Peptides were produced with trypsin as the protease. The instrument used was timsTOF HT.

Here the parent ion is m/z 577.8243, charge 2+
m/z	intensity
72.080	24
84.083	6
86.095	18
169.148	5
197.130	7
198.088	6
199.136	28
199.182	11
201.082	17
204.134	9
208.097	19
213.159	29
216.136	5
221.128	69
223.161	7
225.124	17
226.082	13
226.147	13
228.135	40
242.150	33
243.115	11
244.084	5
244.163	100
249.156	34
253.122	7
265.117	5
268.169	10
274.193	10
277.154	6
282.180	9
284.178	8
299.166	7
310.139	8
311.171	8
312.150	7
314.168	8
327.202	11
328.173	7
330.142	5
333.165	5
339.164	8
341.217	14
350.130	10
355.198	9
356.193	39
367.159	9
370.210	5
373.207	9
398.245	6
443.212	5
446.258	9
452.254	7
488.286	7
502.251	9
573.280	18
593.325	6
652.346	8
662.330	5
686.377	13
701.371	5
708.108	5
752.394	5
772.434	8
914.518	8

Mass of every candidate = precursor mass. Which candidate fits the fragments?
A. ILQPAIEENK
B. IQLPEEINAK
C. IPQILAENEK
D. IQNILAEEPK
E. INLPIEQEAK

Result: D, IQNILAEEPK. Per candidate, the matched b and y ions number 0 for A, 1 for B, 0 for C, 7 for D and 2 for E.

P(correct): 99%
Peak identities: y2 244.163, y3 373.207, y4 502.251, y5 573.280, y6 686.377, b2 242.150, b3 356.193, y3-H2O 355.198, b2-NH3 225.124, b3-NH3 339.164, b4-NH3 452.254, int(NIL) 341.217, int(LAEE) 443.212, imm L/I 86.095